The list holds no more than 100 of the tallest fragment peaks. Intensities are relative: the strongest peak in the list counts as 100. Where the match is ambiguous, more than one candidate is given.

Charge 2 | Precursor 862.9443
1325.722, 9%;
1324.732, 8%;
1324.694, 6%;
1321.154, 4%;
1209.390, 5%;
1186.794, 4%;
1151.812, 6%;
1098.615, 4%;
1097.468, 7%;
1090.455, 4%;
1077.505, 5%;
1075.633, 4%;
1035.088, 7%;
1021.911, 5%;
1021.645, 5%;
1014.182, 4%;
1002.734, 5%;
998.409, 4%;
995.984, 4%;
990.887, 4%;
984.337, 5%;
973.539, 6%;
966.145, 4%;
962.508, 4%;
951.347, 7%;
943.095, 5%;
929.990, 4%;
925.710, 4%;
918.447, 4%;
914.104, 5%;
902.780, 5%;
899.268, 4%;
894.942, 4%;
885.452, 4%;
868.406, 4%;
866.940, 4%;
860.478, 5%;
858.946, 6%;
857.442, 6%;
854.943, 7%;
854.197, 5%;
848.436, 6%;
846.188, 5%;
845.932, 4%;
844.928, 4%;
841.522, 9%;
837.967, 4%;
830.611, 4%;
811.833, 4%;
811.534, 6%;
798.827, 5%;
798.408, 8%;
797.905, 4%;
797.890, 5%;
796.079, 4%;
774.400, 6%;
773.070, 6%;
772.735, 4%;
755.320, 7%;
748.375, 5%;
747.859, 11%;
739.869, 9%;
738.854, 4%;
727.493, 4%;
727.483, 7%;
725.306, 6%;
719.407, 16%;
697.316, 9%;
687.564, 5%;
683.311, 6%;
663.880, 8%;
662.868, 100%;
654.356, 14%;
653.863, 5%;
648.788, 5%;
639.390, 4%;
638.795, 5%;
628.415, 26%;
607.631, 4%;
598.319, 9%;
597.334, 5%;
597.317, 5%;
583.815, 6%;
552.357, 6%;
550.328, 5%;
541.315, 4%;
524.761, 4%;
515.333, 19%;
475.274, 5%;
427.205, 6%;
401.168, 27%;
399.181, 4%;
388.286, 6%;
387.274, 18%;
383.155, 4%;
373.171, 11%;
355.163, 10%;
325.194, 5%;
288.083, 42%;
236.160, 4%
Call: DGDLPEQENVLQRVL, secure, 99%
Elemental formula: C73H121N21O27 | Calculated monoisotopic mass: 1723.8741 Da | Intensity explained: 48% | Bond coverage: 10 of 14 | Source protein: Perilipin-1 (Plin1, Q8CGN5) | Taxon: Mus musculus | Precursor neutral mass: 1723.874 Da
Labelled peaks:
387.274: y3
515.333: y4
628.415: y5
727.483: y6
841.522: y7
1098.615: y9
1324.732: y11
662.868: y11 2+
719.407: y12 2+
288.083: b3
401.168: b4
755.320: b7
998.409: b9
1097.468: b10
747.859: b13 2+
653.863: y11-H2O 2+
654.356: y11-NH3 2+
383.155: b4-H2O
738.854: b13-H2O 2+
373.171: a4
355.163: int(PEQ)
697.316: int(PEQENV)

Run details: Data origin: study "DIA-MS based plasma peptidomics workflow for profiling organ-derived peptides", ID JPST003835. In terms of species, the sample is from Mus musculus. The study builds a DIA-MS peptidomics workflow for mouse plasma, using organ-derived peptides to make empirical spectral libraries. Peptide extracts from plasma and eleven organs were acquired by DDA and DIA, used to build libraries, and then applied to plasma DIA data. The sample: material: plasma; extract: endogenous peptide extract. Prep note: protease digestion skipped. Tandem mass spectra were obtained on timsTOF HT.